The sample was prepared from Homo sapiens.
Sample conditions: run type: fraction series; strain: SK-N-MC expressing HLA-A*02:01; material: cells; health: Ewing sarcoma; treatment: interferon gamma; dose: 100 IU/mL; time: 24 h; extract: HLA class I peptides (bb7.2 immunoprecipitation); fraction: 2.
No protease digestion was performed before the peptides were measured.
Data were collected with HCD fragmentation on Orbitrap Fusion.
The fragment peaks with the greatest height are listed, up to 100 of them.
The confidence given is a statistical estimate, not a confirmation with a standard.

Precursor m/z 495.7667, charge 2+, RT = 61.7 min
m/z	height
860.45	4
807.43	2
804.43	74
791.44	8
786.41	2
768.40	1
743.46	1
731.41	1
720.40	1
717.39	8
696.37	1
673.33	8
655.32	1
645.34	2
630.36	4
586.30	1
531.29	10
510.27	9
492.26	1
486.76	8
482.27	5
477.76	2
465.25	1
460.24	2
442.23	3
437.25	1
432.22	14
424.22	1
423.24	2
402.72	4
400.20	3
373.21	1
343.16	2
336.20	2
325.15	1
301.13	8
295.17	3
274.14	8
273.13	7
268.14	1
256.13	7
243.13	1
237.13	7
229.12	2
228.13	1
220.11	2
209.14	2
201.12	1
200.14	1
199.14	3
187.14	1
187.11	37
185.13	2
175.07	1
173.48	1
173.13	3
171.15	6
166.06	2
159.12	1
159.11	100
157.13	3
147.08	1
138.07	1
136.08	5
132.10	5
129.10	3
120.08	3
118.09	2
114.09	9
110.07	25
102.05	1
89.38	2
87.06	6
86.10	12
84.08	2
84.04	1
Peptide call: SVSSVVHYL [firm]
Molecular formula: C45H71N11O14
Monoisotopic mass: 989.5182 Da
Mass error: +0.7 ppm
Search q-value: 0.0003
From protein: Bromodomain adjacent to zinc finger domain protein 1A (BAZ1A, Q9NRL2)
Location: 1072-1080
Protein's organism: Homo sapiens
Measured neutral mass: 989.519 Da
Residues whose order the peaks leave open: S1-V2
Explained peaks: 132.10 (y1); 295.17 (y2); 432.22 (y3); 531.29 (y4); 630.36 (y5); 717.39 (y6); 804.43 (y7); 402.72 (y7++); 187.11 (b2); 274.14 (b3); 460.24 (b5); 696.37 (b7); 114.09 (y1-H2O); 786.41 (y7-H2O); 256.13 (b3-H2O); 343.16 (b4-H2O); 442.23 (b5-H2O); 159.11 (a2); 486.76 (p-H2O++); 147.08 (int(SS-CO)); 171.15 (int(VV-CO)); 175.07 (int(SS)); 199.14 (int(VV)); 209.14 (int(VH-CO)); 237.13 (int(VH)); 273.13 (int(HY-CO)); 301.13 (int(HY)); 336.20 (int(VVH)); 373.21 (int(VSSV)); 400.20 (int(VHY)); 423.24 (int(SVVH)); 86.10 (imm L/I); 110.07 (imm H); 136.08 (imm Y)